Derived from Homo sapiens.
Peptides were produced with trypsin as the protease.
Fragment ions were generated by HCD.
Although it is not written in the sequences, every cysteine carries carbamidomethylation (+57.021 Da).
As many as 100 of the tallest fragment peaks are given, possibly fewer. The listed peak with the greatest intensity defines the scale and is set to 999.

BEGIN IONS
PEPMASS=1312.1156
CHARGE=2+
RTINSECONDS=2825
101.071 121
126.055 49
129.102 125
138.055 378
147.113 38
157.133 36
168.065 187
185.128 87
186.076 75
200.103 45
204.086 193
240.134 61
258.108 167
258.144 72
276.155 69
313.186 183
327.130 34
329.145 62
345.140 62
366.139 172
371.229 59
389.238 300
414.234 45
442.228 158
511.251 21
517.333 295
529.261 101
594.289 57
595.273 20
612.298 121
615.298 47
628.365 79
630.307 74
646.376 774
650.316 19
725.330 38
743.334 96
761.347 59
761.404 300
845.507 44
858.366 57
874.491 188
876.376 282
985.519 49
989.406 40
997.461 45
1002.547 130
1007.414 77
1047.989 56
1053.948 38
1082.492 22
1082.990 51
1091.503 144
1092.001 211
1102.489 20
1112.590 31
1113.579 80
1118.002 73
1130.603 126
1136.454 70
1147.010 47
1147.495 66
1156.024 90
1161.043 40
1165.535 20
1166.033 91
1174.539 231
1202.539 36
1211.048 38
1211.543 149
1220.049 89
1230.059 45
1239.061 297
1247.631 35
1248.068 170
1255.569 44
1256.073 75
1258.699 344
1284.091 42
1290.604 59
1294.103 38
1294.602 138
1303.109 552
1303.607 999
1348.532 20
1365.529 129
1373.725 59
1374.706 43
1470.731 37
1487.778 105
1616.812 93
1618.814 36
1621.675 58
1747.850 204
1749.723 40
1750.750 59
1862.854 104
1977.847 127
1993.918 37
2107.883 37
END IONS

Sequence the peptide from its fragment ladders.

For the precursor at m/z 1312.1156 in charge state 2+, the neutral mass is 2622.217 Da.

y-ion ladder, read starting at the C-terminus, from H2O plus a proton (19.018):
y1 147.113: +128.095 = K
y2 276.155: +129.042 = E
y3 389.238: +113.083 = L/I
y4 517.333: +128.095 = K
y5 646.376: +129.043 = E
y6 761.404: +115.028 = D
y7 874.491: +113.087 = L/I
y8 1002.547: +128.056 = Q
y9 1130.603: +128.056 = Q
y10 1258.699: +128.096 = K
y11 1373.725: +115.026 = D
y12 1487.778: +114.053 = N
y13 1616.812: +129.034 = E
y14 1747.850: +131.038 = M
y16 1993.918: +246.068 = maybe D + M; order not shown
From: last y ion; to: whole peptide (MH+); difference: 629.31 = a gap of unknown composition

b series, reading in from the N-terminus, initial value a proton (1.007):
b2 185.128: +184.121 = maybe A + L/I; order not shown
b3 313.186: +128.058 = Q
b4 442.228: +129.042 = E
b5 529.261: +87.033 = S
b6 630.307: +101.046 = T
b7 761.347: +131.040 = M
b8 876.376: +115.029 = D
b9 1007.414: +131.038 = M
b10 1136.454: +129.040 = E
b12 1365.529: +229.075 = maybe D + N; order not shown
b14 1621.675: +256.146 = maybe K + Q; order not shown
b 1977.847: +356.172 = a gap of unknown composition

These singly charged ions give only part of the sequence: <gap 184.121>QESTMDMENDKQQLDEKLEK. Mass does not tell L from I, so L stands for either.

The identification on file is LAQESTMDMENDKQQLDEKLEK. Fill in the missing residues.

The gap of 184.121 is LA, calculated 184.121.
Total: 2622.215 Da calculated, 2622.217 Da from the precursor.

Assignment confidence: 99%
Marked peaks: imm Q 101.071, y1-H2O 129.102, y1 147.113, a2 157.133, b2 185.128, internal AQ 200.103, internal QE 258.108, y2-H2O 258.144, y2 276.155, b3 313.186, internal QES-H2O 327.130, internal AQE 329.145, internal QES 345.140, y3-H2O 371.229, y3 389.238, a4 414.234, b4 442.228, b5-H2O 511.251, y4 517.333, b5 529.261, b6-H2O 612.298, y5-H2O 628.365, b6 630.307, y5 646.376, b7-H2O 743.334, b7 761.347, y6 761.404, b8-H2O 858.366, y7 874.491, b8 876.376, y8-NH3 985.519, b9-H2O 989.406, y16²⁺ 997.461, y8 1002.547, b9 1007.414, y17²⁺ 1047.989, b18²⁺ 1053.948, y18-H2O²⁺ 1082.492, y18-NH3²⁺ 1082.990, y18²⁺ 1091.503, y18²⁺ 13C 1092.001, y9-H2O 1112.590, y9-NH3 1113.579, b19²⁺ 1118.002, y9 1130.603, b10 1136.454, y19-H2O²⁺ 1147.010, y19²⁺ 1156.024, b20-H2O²⁺ 1165.535, b20-NH3²⁺ 1166.033, b20²⁺ 1174.539, y20-H2O²⁺ 1211.048, y20-NH3²⁺ 1211.543, y20²⁺ 1220.049, b21-H2O²⁺ 1230.059, b21²⁺ 1239.061, y21²⁺ 1255.569, y21²⁺ 13C 1256.073, y10 1258.699, parent-H2O²⁺ 1303.109, parent-NH3²⁺ 1303.607, b12 1365.529, y11 1373.725, y12-NH3 1470.731, y12 1487.778, y13 1616.812, b14 1621.675, y14 1747.850, b17 1977.847, y16 1993.918